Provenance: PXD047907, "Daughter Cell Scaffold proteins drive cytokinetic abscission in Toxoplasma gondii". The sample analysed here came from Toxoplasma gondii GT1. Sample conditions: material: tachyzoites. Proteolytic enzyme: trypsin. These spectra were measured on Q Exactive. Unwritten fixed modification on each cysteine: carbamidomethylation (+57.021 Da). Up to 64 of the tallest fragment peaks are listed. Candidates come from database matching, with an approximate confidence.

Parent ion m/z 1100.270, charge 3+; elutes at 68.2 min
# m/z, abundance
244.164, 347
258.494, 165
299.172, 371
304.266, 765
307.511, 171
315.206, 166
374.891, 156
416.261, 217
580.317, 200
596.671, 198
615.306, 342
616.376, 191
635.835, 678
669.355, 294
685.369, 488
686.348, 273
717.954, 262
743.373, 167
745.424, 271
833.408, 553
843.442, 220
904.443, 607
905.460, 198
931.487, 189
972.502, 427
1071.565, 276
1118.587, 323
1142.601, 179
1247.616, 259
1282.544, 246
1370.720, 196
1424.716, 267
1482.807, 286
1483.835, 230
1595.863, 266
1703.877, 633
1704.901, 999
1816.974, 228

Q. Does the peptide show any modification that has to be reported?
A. None.

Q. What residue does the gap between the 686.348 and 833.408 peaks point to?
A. The difference is 147.060, which corresponds to phenylalanine (F), residue mass 147.068.

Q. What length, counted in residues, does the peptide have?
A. 32 residues in total.

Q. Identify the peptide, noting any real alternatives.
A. LASNKTDLEVAQVILPVFLETIAFAADGGAPK 0.99

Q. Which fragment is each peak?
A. y2 (244.164); b6-H2O(2+) (299.172); y3 (315.206); y7 (615.306); b12(2+) (635.835); b13(2+) (685.369); y8 (686.348); y9 (833.408); b8 (843.442); y10 (904.443); b9 (972.502); b10 (1071.565); y12 (1118.587); b11 (1142.601); y13 (1247.616); b14 (1482.807); y17 (1703.877); y18 (1816.974)

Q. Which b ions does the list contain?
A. b8, b9, b10, b11, b12, b13 and b14.

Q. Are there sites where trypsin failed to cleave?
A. 1 in total, after K5.